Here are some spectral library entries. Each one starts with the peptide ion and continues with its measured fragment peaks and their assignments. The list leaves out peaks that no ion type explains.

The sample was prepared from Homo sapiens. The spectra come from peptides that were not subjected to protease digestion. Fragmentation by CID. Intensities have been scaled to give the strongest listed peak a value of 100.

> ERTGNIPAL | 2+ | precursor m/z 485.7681
671.347 (100)(b6) 300.191 (87)(y3)
653.337 (33)(b6-H2O) 420.221 (14)(b8++)
839.437 (8)(b8) 384.704 (8)(b7++)
169.097 (7)(internal PA) 411.709 (7)(b8-NH3++)
821.428 (6)(b8-H2O) 411.217 (4)(b8-H2O++)
685.389 (3)(y7) 413.276 (3)(y4)
558.263 (3)(b5) 286.150 (3)(b2)
375.699 (2)(b7-H2O++) 141.102 (2)(internal PA-CO)
376.194 (2)(b7-NH3++) 540.250 (1)(b5-H2O)
Estimated confidence: 0.99

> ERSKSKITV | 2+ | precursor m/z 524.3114
465.771 (100)(b8++) 406.242 (81)(b7-H2O++)
456.767 (56)(b8-H2O++) 459.790 (51)(y8++)
415.248 (43)(b7++) 829.489 (34)(b7)
716.406 (28)(b6) 811.476 (24)(b7-H2O)
219.134 (19)(y2) 358.705 (11)(b6++)
450.784 (11)(y8-H2O++) 501.277 (7)(b4)
698.395 (6)(b6-H2O) 801.493 (5)(a7)
547.349 (5)(y5) 430.262 (4)(internal SKIT)
332.218 (4)(y3) 201.123 (4)(y2-H2O)
762.470 (3)(y7) 314.207 (3)(y3-H2O)
Estimated confidence: 0.99

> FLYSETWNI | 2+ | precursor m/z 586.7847
533.271 (100)(y4) 640.297 (98)(b5)
1041.466 (58)(b8) 927.424 (35)(b7)
741.345 (27)(b6) 622.285 (23)(b5-H2O)
424.223 (23)(b3) 246.144 (22)(y2)
749.347 (22)(y6) 432.226 (21)(y3)
261.159 (15)(b2) 912.409 (13)(y7)
909.413 (10)(b7-H2O) 1024.441 (9)(b8-NH3)
894.391 (7)(y7-H2O) 511.255 (7)(b4)
1023.452 (7)(b8-H2O) 415.196 (6)(y3-NH3)
732.319 (6)(y6-NH3)
Estimated confidence: 0.99

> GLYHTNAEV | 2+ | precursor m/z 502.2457
886.406 (100)(b8) 443.706 (93)(b8++)
435.193 (55)(b8-NH3++) 757.363 (33)(b7)
434.701 (14)(b8-H2O++) 229.118 (13)(y2-H2O)
869.381 (9)(b8-NH3) 686.325 (7)(b6)
833.381 (6)(y7) 247.129 (4)(y2)
739.351 (3)(b7-H2O) 201.087 (3)(internal AE)
669.300 (3)(b6-NH3) 868.397 (3)(b8-H2O)
740.338 (3)(b7-NH3) 370.672 (2)(b7-NH3++)
300.154 (2)(y3-H2O) 318.166 (2)(y3)
Estimated confidence: 0.99

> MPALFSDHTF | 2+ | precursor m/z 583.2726
517.750 (100)(y9++) 753.320 (95)(y6)
500.730 (80)(b9++) 508.747 (67)(y9-H2O++)
735.310 (55)(y6-H2O) 413.220 (38)(b4)
300.136 (34)(b3) 560.287 (34)(b5)
937.442 (34)(y8) 866.401 (29)(y7)
606.252 (28)(y5) 588.239 (25)(y5-H2O)
1035.487 (25)(y9 isotope) 1034.483 (24)(y9)
899.406 (23)(b8) 1016.481 (21)(y9-H2O)
282.181 (21)(internal PAL) 919.429 (19)(y8-H2O)
Estimated confidence: 0.99